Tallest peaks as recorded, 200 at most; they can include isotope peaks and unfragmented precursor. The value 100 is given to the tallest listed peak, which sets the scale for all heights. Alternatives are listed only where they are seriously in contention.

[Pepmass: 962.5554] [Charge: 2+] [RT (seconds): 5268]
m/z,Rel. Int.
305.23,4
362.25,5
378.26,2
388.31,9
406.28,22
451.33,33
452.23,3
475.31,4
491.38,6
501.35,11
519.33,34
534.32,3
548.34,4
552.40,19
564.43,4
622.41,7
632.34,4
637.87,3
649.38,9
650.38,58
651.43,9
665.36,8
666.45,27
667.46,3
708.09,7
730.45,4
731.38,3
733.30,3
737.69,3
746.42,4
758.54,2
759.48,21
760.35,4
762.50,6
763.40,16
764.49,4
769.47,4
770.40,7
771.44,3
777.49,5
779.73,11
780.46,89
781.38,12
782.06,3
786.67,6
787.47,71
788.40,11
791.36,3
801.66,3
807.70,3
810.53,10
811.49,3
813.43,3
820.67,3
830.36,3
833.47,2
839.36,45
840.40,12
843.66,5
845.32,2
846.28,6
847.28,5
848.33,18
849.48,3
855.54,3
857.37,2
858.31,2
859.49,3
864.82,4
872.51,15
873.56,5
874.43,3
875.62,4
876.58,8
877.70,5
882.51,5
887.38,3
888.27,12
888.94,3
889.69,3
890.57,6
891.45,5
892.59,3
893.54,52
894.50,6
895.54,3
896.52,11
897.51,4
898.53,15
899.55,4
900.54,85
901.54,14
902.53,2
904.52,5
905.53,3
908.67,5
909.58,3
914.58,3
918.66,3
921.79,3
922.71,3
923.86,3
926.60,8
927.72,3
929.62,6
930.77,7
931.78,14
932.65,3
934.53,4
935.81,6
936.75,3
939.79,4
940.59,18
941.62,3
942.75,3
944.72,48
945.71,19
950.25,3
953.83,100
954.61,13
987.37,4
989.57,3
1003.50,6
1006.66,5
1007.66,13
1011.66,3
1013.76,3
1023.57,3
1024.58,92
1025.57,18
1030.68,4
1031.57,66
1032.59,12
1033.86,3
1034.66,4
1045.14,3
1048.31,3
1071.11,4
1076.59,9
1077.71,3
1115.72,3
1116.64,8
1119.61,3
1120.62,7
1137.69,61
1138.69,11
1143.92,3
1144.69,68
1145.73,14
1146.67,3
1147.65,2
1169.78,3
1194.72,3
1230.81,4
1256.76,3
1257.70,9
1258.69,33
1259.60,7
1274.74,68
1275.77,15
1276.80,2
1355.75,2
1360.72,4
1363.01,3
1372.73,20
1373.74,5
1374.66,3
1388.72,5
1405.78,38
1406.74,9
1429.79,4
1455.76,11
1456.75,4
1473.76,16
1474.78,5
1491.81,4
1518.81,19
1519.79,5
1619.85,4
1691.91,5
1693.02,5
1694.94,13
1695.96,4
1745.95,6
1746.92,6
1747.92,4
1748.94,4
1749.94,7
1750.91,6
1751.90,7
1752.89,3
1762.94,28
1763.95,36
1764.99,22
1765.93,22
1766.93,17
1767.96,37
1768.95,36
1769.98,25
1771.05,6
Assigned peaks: y1 = 451.33, y2 = 552.40, y3 = 666.45, y4 = 780.46, y5 = 893.54, y6 = 1024.58, y7 = 1137.69, y8 = 1274.74, y9 = 1405.78, y10 = 1518.81, b1 = 406.28, b2 = 519.33, b3 = 650.38, b4 = 787.47, b5 = 900.54, b6 = 1031.57, b7 = 1144.69, b8 = 1258.69, b9 = 1372.73, b10 = 1473.76, y2-H2O = 534.32, y3-NH3 = 649.38, y4-H2O = 762.50, y4-NH3 = 763.40, y5-NH3 = 876.58, y7-H2O = 1119.61, y7-NH3 = 1120.62, y8-H2O = 1256.76, y8-NH3 = 1257.70, y9-NH3 = 1388.72, b2-H2O = 501.35, b3-H2O = 632.34, b4-H2O = 769.47, b5-H2O = 882.51, b9-NH3 = 1355.75, b10-H2O = 1455.76, a1 = 378.26, a2 = 491.38, a3 = 622.41, a4 = 759.48, a5 = 872.51, precursor-H2O++ = 953.83, y1 13C = 452.23, b3 13C = 651.43, y3 13C = 667.46, y4-NH3 13C = 764.49, y4 13C = 781.38, b4 13C = 788.40, y5-NH3 13C = 877.70, y5 13C = 894.50, b5 13C = 901.54, y6 13C = 1025.57, b6 13C = 1032.59, y7 13C = 1138.69, b7 13C = 1145.73, b8 13C = 1259.60, y8 13C = 1275.77, b9 13C = 1373.74, y9 13C = 1406.74, b10 13C = 1474.78, y10 13C = 1519.79
Candidate peptides:
1) (tmtpro)-TIMHLMINNTK(tmtpro) (0.99)
PTMs: a TMTpro tag on the N-terminus and a TMTpro tag on K11
Formula: C72[13C]14H148N18[15N]4O22S2
Monoisotopic mass: 1923.0931 Da
Explained intensity: 59%
Neutral mass: 1923.096 Da
Stretches of unproven order: none

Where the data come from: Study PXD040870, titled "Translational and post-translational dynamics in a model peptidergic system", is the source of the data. The sample was prepared from Rattus norvegicus. The sample: strain: Sprague Dawley; material: supraoptic nucleus (neuronal cell bodies); group: treatments mixed within TMT plex: control and 48 h water deprivation; fraction: 13. Digestion enzyme: trypsin. Fragmentation: CID; instrument: Orbitrap Fusion Lumos. Fragment m/z values are accurate only to about 0.5.